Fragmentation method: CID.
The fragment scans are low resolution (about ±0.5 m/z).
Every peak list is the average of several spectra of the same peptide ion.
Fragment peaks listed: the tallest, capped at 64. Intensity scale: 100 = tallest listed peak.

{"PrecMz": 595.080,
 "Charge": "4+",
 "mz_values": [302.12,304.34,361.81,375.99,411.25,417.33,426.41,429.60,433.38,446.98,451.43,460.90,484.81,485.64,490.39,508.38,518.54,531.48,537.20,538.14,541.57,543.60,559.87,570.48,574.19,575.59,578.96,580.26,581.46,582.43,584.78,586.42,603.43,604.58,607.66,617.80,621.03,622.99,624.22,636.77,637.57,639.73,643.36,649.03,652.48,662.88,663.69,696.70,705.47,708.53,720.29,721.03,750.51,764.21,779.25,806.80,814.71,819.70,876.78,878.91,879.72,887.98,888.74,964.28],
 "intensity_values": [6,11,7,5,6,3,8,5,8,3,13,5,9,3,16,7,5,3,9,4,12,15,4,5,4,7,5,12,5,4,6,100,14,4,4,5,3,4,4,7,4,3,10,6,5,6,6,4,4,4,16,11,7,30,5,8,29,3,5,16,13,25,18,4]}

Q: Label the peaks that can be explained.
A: 304.34 = y(2)(2+) +K(itraq8)R; 484.81 = y(5)(2+) +FVD; 541.57 = y(6)(2+) +L; 720.29 = y(9)(2+) +DQD; 764.21 = y(10)(2+) +S; 814.71 = y(11)(2+) +T; 543.60 = y(11)(3+); 887.98 = y(12)(2+) +F; 433.38 = b(1) +(itraq8)-Q; 490.39 = b(2) +G; 603.43 = b(3) +L; 750.51 = b(4) +F; 426.41 = b(5)(2+) +T; 586.42 = b(3)-NH3; 604.58 = b(3) isotope

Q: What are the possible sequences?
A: {"(itraq8)-QGLFTSDQDLFVDK(itraq8)R": "very high, 99%"}

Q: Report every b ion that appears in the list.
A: b1, b2, b3, b4 and b5.

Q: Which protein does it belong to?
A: Peroxidase 12 (PER12, Q96520), residues 278 to 292.

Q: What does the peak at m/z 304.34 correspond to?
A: The identity of the m/z 304.34 peak is y(2)(2+): the last 2 residues (KR), charge 2+.